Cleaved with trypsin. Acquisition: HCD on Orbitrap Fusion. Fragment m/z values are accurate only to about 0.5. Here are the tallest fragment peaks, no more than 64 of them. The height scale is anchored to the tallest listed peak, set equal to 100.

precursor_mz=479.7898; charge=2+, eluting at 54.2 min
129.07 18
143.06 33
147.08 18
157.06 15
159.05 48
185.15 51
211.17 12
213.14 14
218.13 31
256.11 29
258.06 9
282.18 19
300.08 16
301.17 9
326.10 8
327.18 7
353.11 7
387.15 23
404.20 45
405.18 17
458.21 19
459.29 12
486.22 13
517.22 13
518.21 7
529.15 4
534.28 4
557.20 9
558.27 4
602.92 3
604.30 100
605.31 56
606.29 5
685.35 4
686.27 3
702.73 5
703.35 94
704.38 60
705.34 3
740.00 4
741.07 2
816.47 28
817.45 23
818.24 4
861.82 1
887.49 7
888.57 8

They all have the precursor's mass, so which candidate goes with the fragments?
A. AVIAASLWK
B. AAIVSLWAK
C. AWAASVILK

B

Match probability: 0.99
Peak annotations:
y1+ 147.08
y2+ 218.13
y3+ 404.20
y4+ 517.22
y5+ 604.30
y6+ 703.35
y7+ 816.47
y8+ 887.49
b2+ 143.06
b3+ 256.11
y1-H2O+ 129.07
y3-NH3+ 387.15
y6-H2O+ 685.35
Imm-W 159.05
y3+ isotope 405.18